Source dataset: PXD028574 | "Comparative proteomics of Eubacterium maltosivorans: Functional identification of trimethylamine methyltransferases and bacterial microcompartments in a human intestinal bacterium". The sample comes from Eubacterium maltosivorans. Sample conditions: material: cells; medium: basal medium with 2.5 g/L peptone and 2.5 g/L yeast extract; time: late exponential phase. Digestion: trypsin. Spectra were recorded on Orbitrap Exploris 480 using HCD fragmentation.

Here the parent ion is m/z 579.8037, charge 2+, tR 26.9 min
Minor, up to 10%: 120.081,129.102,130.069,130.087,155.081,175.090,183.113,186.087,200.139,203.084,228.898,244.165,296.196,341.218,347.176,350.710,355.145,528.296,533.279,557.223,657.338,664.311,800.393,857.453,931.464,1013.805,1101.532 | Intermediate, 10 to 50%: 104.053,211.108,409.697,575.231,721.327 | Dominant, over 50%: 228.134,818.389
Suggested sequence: LNIPGMSVCPK
Certainty: 0.99
Modified residues: none; Elemental formula: C50H87N13O14S2; Matched intensity: 87%; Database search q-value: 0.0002; Protein match: Large ribosomal subunit protein bL32 (rpmF, A0A4P9CCU9); Protein positions: 22-32; Organism: Eubacterium maltosivorans
Fragment assignments:
ion	m/z
imm(M)	104.05
y1-H2O	129.10
y1-NH3	130.09
internal PG	155.08
internal VC-CO	175.09
a2	200.14
internal VC	203.08
b2-NH3	211.11
b2	228.13
y2	244.17
b3	341.22
y3	347.18
y8^2+	409.70
y5	533.28
internal PGMSVC	575.23
y6	664.31
y7	721.33
y8-H2O	800.39
y8	818.39
y9	931.46